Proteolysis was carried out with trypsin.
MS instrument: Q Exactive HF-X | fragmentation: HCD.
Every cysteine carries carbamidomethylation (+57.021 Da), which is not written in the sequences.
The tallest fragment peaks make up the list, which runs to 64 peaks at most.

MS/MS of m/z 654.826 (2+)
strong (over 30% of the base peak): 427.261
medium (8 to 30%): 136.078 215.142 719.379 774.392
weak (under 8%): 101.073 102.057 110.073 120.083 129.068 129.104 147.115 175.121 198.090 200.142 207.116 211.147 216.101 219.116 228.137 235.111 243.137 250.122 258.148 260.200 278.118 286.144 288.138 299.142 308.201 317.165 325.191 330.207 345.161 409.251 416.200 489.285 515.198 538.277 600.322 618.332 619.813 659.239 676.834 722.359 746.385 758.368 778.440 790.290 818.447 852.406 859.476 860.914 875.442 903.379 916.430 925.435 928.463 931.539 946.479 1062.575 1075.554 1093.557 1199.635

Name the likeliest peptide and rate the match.
1. GASFATPNMGDIK [99%]

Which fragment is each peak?
m/z 774.392: y7
m/z 120.083: imm F
m/z 875.442: y8
m/z 946.479: y9
m/z 216.101: b3
m/z 129.104: y1-H2O
m/z 345.161: b4-H2O
m/z 147.115: y1
m/z 260.200: y2
m/z 129.068: b2
m/z 198.090: b3-H2O
m/z 101.073: a2
m/z 538.277: y10-H2O^2
m/z 928.463: y9-H2O
m/z 1093.557: y10
m/z 416.200: b5-H2O